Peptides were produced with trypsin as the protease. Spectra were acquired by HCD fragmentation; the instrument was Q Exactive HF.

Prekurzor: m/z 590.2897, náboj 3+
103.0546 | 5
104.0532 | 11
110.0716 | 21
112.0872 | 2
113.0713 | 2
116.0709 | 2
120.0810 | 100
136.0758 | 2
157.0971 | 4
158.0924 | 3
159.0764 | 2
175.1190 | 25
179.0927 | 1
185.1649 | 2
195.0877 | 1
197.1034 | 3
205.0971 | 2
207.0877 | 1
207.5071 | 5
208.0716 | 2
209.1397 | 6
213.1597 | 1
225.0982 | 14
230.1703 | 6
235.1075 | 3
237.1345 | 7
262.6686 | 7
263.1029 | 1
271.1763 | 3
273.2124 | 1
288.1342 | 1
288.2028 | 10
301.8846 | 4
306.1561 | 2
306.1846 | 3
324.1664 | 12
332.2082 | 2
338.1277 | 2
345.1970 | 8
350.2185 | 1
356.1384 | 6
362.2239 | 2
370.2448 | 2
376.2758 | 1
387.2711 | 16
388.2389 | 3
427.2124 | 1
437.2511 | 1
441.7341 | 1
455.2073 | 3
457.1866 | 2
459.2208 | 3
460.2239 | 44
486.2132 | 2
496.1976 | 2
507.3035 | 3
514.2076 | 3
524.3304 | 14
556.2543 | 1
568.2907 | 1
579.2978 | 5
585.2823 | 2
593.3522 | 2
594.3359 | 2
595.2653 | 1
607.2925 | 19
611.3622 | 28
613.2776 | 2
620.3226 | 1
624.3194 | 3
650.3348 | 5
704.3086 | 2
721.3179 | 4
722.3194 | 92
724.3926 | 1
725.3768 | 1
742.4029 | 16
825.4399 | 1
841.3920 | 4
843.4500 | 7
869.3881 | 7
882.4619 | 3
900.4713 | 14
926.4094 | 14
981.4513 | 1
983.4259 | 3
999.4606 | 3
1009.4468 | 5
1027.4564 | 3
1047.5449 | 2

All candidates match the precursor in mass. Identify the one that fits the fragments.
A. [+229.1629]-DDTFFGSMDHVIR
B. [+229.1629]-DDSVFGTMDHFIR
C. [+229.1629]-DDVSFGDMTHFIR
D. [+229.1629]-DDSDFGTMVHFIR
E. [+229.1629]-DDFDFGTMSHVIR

Candidate E, [+229.1629]-DDFDFGTMSHVIR.

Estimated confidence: 0.99
Interpreted peaks:
mz,ion
175.1190,y1
288.2028,y2
387.2711,y3
524.3304,y4
262.6686,y4^2
611.3622,y5
306.1846,y5^2
742.4029,y6
843.4500,y7
900.4713,y8
1047.5449,y9
345.1970,b1
460.2239,b2
607.2925,b3
722.3194,b4
869.3881,b5
926.4094,b6
1027.4564,b7
158.0924,y1-17
271.1763,y2-17
370.2448,y3-17
507.3035,y4-17
593.3522,y5-18
594.3359,y5-17
724.3926,y6-18
725.3768,y6-17
825.4399,y7-18
882.4619,y8-18
441.7341,y8-18^2
704.3086,b4-18
1009.4468,b7-18
579.2978,a3
841.3920,a5
999.4606,a7
159.0764,internal GT
185.1649,internal VI-28
197.1034,internal SH-28
205.0971,internal FG
207.0877,internal SH-18
209.1397,internal HV-28
213.1597,internal VI
225.0982,internal SH
235.1075,internal DF-28
237.1345,internal HV
263.1029,internal DF
306.1561,internal SHV-18
324.1664,internal SHV
338.1277,internal MSH-18
350.2185,internal HVI
356.1384,internal MSH
437.2511,internal SHVI
455.2073,internal MSHV
457.1866,internal TMSH
104.0532,imm(M)
110.0716,imm(H)
112.0872,imm(R-17)
120.0810,imm(F)
230.1703,whole tag